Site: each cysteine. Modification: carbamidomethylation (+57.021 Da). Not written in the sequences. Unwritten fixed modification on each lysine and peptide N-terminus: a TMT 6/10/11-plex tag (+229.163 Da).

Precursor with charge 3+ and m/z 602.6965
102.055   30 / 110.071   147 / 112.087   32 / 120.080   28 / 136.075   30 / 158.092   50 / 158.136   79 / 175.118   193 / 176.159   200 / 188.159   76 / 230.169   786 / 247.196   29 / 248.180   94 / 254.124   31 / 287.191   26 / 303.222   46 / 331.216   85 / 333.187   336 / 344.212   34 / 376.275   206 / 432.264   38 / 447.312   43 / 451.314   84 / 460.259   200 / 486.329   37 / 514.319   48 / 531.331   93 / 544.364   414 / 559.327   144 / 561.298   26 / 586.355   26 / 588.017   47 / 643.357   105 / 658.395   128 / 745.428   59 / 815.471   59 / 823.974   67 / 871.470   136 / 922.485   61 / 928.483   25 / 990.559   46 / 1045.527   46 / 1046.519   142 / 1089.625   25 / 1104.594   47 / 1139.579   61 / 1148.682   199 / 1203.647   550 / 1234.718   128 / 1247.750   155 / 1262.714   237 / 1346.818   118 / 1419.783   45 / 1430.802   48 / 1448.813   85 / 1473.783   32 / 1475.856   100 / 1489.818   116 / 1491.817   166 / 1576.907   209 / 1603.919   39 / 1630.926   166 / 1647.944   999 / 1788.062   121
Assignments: y1 at 376.275; y2 at 447.312; y3 at 544.364; y4^2 at 451.314; y5^2 at 531.331; y6 at 1148.682; y7 at 1247.750; y8 at 1346.818; y9 at 1475.856; b1 at 331.216; b2 at 460.259; b3 at 559.327; b4 at 658.395; b5 at 745.428; b7 at 1262.714; b9 at 1430.802; a1 at 303.222; a2 at 432.264; a7 at 1234.718; E immonium at 102.055; tag ion at 230.169
Putative peptide: TEVVSCKPAK
P(correct): 0.99
Other possibilities: n/a
Elemental formula: C71[13C]12H143N16[15N]3O22S | Intensity explained: 40% | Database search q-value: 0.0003 | Precursor neutral mass: 1805.068 Da | Residues the ladder does not order: none

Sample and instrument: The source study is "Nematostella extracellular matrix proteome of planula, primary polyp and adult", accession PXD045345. The material is from Nematostella vectensis. Proteins were cut into peptides with trypsin. MS instrument: Q Exactive.